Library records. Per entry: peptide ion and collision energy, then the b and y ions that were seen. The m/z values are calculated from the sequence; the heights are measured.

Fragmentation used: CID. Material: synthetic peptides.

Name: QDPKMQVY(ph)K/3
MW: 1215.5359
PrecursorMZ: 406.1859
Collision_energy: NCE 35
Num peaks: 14
244.093 11 b2
245.109 4 y3²⁺
300.644 3 b5²⁺
309.138 3 y4²⁺
374.659 8 y5²⁺
390.142 20 y2
438.706 9 y6²⁺
469.241 2 b4
487.232 84 y7²⁺
489.211 20 y3
535.722 2 b8²⁺
544.746 5 y8²⁺
600.281 100 b5
617.269 2 y4

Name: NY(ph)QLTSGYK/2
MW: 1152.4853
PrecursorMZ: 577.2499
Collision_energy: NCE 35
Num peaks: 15
310.176 6 y2
358.080 62 b2
367.198 21 y3
454.230 54 y4
486.138 45 b3
520.228 14 y8²⁺
555.277 89 y5
599.223 34 b4
668.361 65 y6
700.270 11 b5
787.302 2 b6
796.420 100 y7
844.324 2 b7
1007.387 20 b8
1039.450 14 y8

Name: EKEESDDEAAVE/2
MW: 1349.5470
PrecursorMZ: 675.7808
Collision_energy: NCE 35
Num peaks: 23
247.129 12 y2
258.145 1 b2
318.166 3 y3
387.187 4 b3
389.203 2 y4
417.162 15 b7²⁺
516.230 5 b4
517.201 6 b9²⁺
518.246 3 y5
552.720 25 b10²⁺
602.254 100 b11²⁺
611.260 8 y11²⁺
633.273 2 y6
718.289 5 b6
748.300 1 y7
833.316 4 b7
835.332 7 y8
962.359 5 b8
964.374 1 y9
1033.396 9 b9
1093.417 2 y10
1104.433 41 b10
1203.501 19 b11

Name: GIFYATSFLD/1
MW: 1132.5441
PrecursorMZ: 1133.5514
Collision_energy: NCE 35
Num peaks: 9
552.282 7 b5
582.277 6 y5
653.314 15 y6
740.361 19 b7
816.377 7 y7
887.430 55 b8
963.446 9 y8
1000.514 100 b9
1076.530 3 y9

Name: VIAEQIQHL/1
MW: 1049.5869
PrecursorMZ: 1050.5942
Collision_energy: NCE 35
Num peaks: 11
397.219 9 y3
413.239 3 b4
510.303 11 y4
541.298 15 b5
638.362 11 y5
654.382 22 b6
767.405 11 y6
782.441 23 b7
838.442 22 y7
919.500 100 b8
951.526 2 y8

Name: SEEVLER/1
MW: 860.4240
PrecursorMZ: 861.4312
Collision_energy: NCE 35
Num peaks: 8
304.162 2 y2
346.124 12 b3
417.246 6 y3
445.193 15 b4
516.314 64 y4
558.277 6 b5
645.357 100 y5
687.320 6 b6

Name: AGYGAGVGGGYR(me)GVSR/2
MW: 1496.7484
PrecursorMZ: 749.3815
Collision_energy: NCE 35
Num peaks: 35
262.151 12 y2
292.129 5 b3
349.151 21 b4
361.219 16 y3
418.241 100 y4
420.188 23 b5
433.236 9 y8²⁺
461.746 15 y9²⁺
477.209 20 b6
511.281 20 y10²⁺
539.791 44 y11²⁺
540.765 4 b12²⁺
569.275 3 b13²⁺
575.310 33 y12²⁺
576.278 17 b7
588.358 15 y5
603.821 32 y13²⁺
618.810 4 b14²⁺
633.299 7 b8
662.326 9 b15²⁺
685.352 71 y14²⁺
690.321 17 b9
713.863 17 y15²⁺
808.442 5 y7
865.464 14 y8
910.405 7 b11
922.485 31 y9
1021.554 4 y10
1078.575 13 y11
1080.522 52 b12
1137.544 6 b13
1149.612 3 y12
1206.634 4 y13
1236.612 24 b14
1323.644 62 b15

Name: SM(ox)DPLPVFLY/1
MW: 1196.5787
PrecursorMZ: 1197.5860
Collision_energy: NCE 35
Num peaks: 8
442.234 3 y3
560.238 3 b5
638.355 46 y5
756.360 35 b7
848.492 13 y7
903.428 42 b8
963.519 8 y8
1016.512 100 b9

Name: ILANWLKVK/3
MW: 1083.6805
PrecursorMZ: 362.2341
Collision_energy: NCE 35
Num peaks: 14
147.113 6 y1
227.175 40 b2
246.181 34 y2
298.213 3 b3
374.276 1 y3
394.245 11 y6²⁺
412.255 2 b4
420.261 12 b7²⁺
429.763 100 y7²⁺
469.795 2 b8²⁺
486.305 48 y8²⁺
487.360 17 y4
598.335 1 b5
787.482 3 y6

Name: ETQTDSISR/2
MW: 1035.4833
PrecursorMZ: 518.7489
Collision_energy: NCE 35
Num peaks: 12
175.119 11 y1
231.098 4 b2
262.151 100 y2
375.235 32 y3
403.704 29 y7²⁺
454.228 7 y8²⁺
460.204 4 b4
462.267 79 y4
575.231 4 b5
577.294 68 y5
678.342 68 y6
806.400 14 y7

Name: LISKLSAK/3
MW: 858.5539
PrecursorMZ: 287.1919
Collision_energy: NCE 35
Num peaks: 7
209.637 2 y4²⁺
227.175 12 b2
278.197 19 b5²⁺
305.182 2 y3
317.200 100 y6²⁺
373.742 29 y7²⁺
418.266 2 y4